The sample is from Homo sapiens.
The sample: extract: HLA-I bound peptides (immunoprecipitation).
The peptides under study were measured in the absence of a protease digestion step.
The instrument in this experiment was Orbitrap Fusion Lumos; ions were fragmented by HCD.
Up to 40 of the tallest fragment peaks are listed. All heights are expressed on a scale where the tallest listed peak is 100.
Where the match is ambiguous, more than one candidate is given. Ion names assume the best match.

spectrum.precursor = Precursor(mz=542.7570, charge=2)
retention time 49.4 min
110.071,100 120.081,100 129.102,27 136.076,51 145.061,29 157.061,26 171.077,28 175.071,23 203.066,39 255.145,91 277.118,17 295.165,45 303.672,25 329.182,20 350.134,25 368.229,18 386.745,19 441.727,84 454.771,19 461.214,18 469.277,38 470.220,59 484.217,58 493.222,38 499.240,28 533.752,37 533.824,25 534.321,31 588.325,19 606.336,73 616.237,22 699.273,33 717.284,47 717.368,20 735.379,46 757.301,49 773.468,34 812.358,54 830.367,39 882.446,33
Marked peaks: 255.15: y2 +HV, 368.23: y3 +I, 469.28: y4 +T, 606.34: y5 +H, 303.67: y5(2+), 735.38: y6 +E, 882.45: y7 +F, 441.73: y7(2+), 499.24: y8(2+) +D, 203.07: b2 +SD, 350.13: b3 +F, 616.24: b5 +EH, 717.28: b6 +T, 830.37: b7 +I, 484.22: b8(2+) +H, 588.33: y5-H2O, 717.37: y6-H2O, 699.27: b6-H2O, 812.36: b7-H2O, 175.07: a2, 533.75: precursor-H2O(2+), 277.12: internal-FE, 110.07: Imm-H, 120.08: Imm-F
Match: SDFEHTIHV
Est. probability: 99%
Modified residues: none
Formula: C48H69N13O16
Calculated monoisotopic mass: 1083.4985 Da
Precursor error: +0.9 ppm
Matched intensity: 67%
Measured neutral mass: 1083.499 Da
Stretches of unproven order: none